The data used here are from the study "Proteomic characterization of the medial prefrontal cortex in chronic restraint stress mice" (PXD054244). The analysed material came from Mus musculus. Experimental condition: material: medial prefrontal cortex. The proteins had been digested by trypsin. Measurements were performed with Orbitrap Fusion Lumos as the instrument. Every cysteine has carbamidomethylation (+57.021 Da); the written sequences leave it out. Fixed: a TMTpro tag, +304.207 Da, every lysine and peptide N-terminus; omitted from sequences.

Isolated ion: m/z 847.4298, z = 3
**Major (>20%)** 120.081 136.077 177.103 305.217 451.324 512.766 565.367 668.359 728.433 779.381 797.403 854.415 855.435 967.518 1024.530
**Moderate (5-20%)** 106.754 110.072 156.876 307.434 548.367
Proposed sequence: SFEEGLGFEYAMFYNK
Match confidence: near certain
Modifications: only the fixed ones
Error: +3.4 ppm
Share of listed intensity explained: 79%
Backbone bonds with an ion: 8 of 15
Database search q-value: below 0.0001
Protein match: Acyl-coenzyme A thioesterase THEM4 (Them4, Q3UUI3)
Residues: 105-120
Taxon: Mus musculus
Order not fixed by the main ion series: S1-E3, F8-F13
Matched peaks: 451.324 = y1, 565.367 = y2, 728.433 = y3, 668.359 = b3, 797.403 = b4, 854.415 = b5, 967.518 = b6, 1024.530 = b7, 779.381 = b4-18, 120.081 = F immonium, 136.077 = Y immonium, 305.217 = cleaved tag